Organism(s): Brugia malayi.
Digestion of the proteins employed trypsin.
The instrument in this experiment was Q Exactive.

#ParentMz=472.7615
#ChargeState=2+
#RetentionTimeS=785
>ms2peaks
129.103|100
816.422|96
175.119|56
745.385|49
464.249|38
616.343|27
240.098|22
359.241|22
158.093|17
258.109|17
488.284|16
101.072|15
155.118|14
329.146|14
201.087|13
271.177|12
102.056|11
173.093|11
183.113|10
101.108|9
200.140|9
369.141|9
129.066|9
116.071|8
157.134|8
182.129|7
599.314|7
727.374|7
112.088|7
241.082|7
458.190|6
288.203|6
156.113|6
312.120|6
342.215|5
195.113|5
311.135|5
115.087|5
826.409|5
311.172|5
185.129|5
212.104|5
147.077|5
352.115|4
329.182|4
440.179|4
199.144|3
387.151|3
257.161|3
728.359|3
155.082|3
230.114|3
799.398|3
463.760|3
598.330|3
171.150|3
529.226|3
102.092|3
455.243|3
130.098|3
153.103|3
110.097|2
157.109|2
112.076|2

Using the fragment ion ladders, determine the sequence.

Precursor m/z = 472.7615, charge = 2+, neutral mass = 943.508 Da.

Take water plus a proton (19.018) as the start and read the y series from the C-terminus:
y1 175.119: +156.101 = R
y2 288.203: +113.084 = L/I
y3 359.241: +71.038 = A
y4 488.284: +129.043 = E
y5 616.343: +128.059 = Q
y6 745.385: +129.042 = E
y7 816.422: +71.037 = A
Beyond the last y ion, up to the whole peptide (MH+): 128.09 = K

b series (read from the N-terminus; start 1.007, a proton):
b2 200.140: +199.133 = possibly A + K (order not shown)
b3 329.182: +129.042 = E

The spectrum matches KAEQEALR, whose calculated mass is 943.509 Da. Note that the steps do not separate L from I.

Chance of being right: 0.99
What each peak is: imm Q = 101.072, a1 = 101.108, imm E = 102.056, imm R-NH3 = 112.088, y1-H2O = 157.109, int. AL-CO = 157.134, y1-NH3 = 158.093, int. AE-CO = 173.093, y1 = 175.119, b2-H2O = 182.129, b2-NH3 = 183.113, int. AL = 185.129, b2 = 200.140, int. AE = 201.087, int. EQ-CO = 230.114, int. EQ-H2O = 240.098, int. EQ = 258.109, y2-NH3 = 271.177, y2 = 288.203, int. AEQ-H2O = 311.135, b3-H2O = 311.172, int. AEQ = 329.146, b3 = 329.182, y3-NH3 = 342.215, y3 = 359.241, int. EQE-H2O = 369.141, int. EQE = 387.151, int. AEQE = 458.190, precursor-H2O²⁺ = 463.760, precursor-NH3²⁺ = 464.249, y4 = 488.284, y5-H2O = 598.330, y5-NH3 = 599.314, y5 = 616.343, y6-H2O = 727.374, y6-NH3 = 728.359, y6 = 745.385, y7-NH3 = 799.398, y7 = 816.422